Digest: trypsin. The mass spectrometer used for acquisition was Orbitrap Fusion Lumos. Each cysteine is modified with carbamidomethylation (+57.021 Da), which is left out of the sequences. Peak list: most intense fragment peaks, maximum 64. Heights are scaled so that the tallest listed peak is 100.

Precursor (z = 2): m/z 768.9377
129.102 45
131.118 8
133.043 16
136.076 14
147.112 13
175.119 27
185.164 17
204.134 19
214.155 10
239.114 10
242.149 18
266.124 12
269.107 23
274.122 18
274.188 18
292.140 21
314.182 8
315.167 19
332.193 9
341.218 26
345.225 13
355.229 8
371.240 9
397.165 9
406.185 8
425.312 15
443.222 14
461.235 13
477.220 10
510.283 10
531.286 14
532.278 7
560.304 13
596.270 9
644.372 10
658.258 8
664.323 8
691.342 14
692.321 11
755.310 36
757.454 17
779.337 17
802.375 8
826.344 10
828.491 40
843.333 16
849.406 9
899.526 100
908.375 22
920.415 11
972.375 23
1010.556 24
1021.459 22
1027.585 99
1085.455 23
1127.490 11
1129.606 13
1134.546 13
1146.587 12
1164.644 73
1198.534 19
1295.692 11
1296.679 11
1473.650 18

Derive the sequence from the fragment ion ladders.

Charge 2+ and m/z 768.9377 put the neutral mass of the precursor at 1535.861 Da.

With water plus a proton (19.018) as the starting point, the y ladder from the C-terminus reads:
y1 175.119: +156.101 = R
y2 274.188: +99.069 = V
y3 345.225: +71.037 = A
y? 531.286: +186.061 = a gap, perhaps W, or A + D, or E + G
y? 644.372: +113.086 = L/I
y? 757.454: +113.082 = L/I
y? 828.491: +71.037 = A
y? 899.526: +71.035 = A
y? 1027.585: +128.059 = Q
y? 1164.644: +137.059 = H
y? 1295.692: +131.048 = M
Remainder from the last y ion to MH+: 241.18 = a gap, perhaps K + L/I

Reading, N- to C-terminus: <gap 241.18>MHQAALL<gap 186.061>AVR (unresolved stretches are given as masses). Each L may be isoleucine.

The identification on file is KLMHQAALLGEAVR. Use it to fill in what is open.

KL accounts for the 241.18 gap (calc. 241.179).
GE accounts for the 186.061 gap (calc. 186.064).
Whole peptide: calculated 1535.861 Da, measured 1535.861.

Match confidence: very strong, 99%
Peak annotations:
- y1, 175.119
- y2, 274.188
- y3, 345.225
- y5, 531.286
- y6, 644.372
- y7, 757.454
- y8, 828.491
- y9, 899.526
- y10, 1027.585
- y11, 1164.644
- y12, 1295.692
- b4, 510.283
- y10-NH3, 1010.556
- MHQ internal, 397.165